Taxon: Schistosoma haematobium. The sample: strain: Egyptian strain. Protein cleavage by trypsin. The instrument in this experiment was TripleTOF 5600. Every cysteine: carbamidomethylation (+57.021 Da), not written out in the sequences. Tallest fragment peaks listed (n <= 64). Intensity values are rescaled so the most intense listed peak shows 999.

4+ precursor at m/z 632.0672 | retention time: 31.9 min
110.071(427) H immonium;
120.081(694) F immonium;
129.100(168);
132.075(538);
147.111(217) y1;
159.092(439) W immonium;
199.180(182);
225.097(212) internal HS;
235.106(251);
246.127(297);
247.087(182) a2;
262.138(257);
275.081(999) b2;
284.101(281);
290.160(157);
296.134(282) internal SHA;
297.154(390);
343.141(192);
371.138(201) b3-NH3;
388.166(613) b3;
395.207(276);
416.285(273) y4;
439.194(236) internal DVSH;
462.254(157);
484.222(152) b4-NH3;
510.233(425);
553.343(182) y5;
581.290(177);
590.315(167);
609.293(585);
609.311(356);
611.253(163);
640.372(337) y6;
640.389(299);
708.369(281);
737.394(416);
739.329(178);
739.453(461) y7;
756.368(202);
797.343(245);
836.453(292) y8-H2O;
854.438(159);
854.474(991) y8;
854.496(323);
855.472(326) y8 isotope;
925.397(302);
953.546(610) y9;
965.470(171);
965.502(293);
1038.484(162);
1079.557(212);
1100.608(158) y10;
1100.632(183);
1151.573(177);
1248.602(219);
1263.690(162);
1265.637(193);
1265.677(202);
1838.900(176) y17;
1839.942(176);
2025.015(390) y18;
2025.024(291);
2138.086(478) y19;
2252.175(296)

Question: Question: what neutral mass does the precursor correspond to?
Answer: M = (m/z − 1.00728) × 4 = 2524.240 Da.

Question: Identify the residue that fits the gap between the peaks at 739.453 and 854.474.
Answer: Here the gap is 115.021, a match for aspartate (D) with its residue mass of 115.027.

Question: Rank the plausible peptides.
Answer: {"NCIIWGNHSNTQFVDVSHAVVK": 0.99}

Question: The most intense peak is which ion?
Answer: The identity of the m/z 275.081 peak is b2: the first 2 residues (NC), charge 1+.

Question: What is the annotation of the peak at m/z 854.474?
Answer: That peak, m/z 854.474, is y8: the last 8 residues (DVSHAVVK), charge 1+.

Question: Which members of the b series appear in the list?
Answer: b2 and b3.